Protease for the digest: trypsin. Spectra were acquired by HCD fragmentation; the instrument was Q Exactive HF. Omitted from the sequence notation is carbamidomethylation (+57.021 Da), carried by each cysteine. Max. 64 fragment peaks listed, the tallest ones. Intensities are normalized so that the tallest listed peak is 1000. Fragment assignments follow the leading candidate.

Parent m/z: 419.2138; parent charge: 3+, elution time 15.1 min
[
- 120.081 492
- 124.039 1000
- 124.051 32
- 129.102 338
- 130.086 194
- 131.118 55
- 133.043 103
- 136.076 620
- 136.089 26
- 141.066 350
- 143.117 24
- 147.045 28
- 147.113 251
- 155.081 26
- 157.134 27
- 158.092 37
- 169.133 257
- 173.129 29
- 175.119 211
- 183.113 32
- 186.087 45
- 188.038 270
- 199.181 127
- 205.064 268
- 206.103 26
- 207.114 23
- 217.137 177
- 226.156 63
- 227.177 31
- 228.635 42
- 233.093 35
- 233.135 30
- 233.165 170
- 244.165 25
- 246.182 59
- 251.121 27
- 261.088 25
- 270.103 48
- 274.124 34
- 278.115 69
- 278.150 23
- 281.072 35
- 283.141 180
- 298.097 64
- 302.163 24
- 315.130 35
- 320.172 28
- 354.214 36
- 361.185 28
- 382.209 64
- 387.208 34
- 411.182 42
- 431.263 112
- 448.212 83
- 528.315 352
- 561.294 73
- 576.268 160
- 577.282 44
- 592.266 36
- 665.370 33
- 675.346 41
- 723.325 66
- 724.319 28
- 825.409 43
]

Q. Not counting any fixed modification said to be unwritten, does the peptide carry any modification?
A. Yes, it has oxidation on M2.

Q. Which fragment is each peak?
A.
  147.113 y(1)
  246.182 y(2)
  431.263 y(4)
  528.315 y(5)
  665.370 y(6)
  825.409 y(7)
  205.064 b(2)
  129.102 y(1)-H2O
  130.086 y(1)-NH3
  141.066 b(2)-CH4SO
  133.043 immonium C(cam)

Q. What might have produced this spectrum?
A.
  GM[+15.9949]ILCHPGQVK [0.99]

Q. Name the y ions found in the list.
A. y1, y2, y4, y5, y6 and y7.

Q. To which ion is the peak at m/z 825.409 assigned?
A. mz=825.409; ion=y(7); description=the last 7 residues (CHPGQVK), charge 1+

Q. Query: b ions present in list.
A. b2.

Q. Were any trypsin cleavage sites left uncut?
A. Zero missed sites.